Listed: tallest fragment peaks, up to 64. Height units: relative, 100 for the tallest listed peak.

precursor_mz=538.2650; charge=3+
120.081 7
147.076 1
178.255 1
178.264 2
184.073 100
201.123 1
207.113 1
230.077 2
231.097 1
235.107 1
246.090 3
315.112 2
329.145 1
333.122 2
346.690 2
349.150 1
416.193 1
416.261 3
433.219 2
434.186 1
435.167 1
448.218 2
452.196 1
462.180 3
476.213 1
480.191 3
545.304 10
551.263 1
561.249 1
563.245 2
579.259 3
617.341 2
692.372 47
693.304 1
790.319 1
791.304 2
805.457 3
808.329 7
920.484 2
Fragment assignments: 147.076 is y2 +AG; 416.261 is y4 +RI; 545.304 is y5 +E; 692.372 is y6 +F; 346.690 is y6++; 805.457 is y7 +I; 920.484 is y8 +D; 246.090 is b2 +MN; 333.122 is b3 +S; 480.191 is b4 +F; 579.259 is b5 +V; 693.304 is b6 +N; 808.329 is b7 +D; 315.112 is b3-H2O; 462.180 is b4-H2O; 561.249 is b5-H2O; 790.319 is b7-H2O; 791.304 is b7-NH3; 452.196 is a4; 551.263 is a5; 207.113 is internal SF-CO; 230.077 is internal ND; 235.107 is internal SF; 329.145 is internal VND; 349.150 is internal NSF; 433.219 is internal FER; 448.218 is internal NSFV; 476.213 is internal FVND; 120.081 is immonium F
Ranked matches:
* MNSFVNDIFERIAG - 0.99
PTMs: none | Chemical formula: C71H109N19O22S | Calculated monoisotopic mass: 1611.7715 Da | Explained intensity: 51% | Neutral mass: 1611.773 Da | Order taken from the database: M1-N2, R11-I12, A13-G14

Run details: Material from Homo sapiens was analysed. The sample: material: brain tumor tissue; clinical group: medulloblastoma; extract: HLA class II immunoprecipitation (Tü39 and L243). The peptides were not produced by a protease digestion step. Mass spectrometer: Orbitrap Fusion Lumos. Fragmentation method: HCD.